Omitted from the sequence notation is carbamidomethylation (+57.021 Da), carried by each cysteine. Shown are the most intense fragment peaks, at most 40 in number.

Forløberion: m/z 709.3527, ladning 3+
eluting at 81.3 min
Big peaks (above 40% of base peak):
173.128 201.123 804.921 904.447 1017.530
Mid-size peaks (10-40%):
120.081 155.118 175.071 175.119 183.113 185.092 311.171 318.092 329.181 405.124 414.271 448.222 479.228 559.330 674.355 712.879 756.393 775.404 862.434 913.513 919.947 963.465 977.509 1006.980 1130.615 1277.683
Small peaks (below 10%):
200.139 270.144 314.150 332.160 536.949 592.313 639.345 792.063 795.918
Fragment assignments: 175.119 y1+, 559.330 y4+, 674.355 y5+, 775.404 y6+, 904.447 y7+, 1017.530 y8+, 1130.615 y9+, 1277.683 y10+, 639.345 y10++, 712.879 y11++, 756.393 y12++, 804.921 y13++, 862.434 y14++, 919.947 y15++, 963.465 y16++, 1006.980 y17++, 201.123 b2+, 795.918 y13-H2O++, 183.113 b2-H2O+, 270.144 b3-H2O+, 173.128 a2+, 175.071 int(SS), 185.092 int(PS), 314.150 int(PSF-H2O), 318.092 int(SDD), 332.160 int(PSF), 405.124 int(SSDD), 479.228 int(PSFF), 592.313 int(PSFFL), 120.081 immonium F
Assignment: LSSDDPSFFLLETDQQKR
Reliability: 99%
Close rivals: nothing close
Formula: C93H144N24O33; Calculated monoisotopic mass: 2125.0328 Da; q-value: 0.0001; Observed mass: 2125.036 Da

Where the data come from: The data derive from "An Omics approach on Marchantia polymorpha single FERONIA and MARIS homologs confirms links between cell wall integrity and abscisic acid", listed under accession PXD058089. This sample is of Marchantia polymorpha origin. Recorded for this sample: run type: fraction series; material: thallus with rhizoids; pooled conditions: Tak-1, Tak-2, Mpfer-1, Mpmri-1; extract: strong cation exchange fractionation; fraction: SCX fraction 7. Digest: trypsin. MS/MS on Q Exactive Plus, fragmentation by HCD.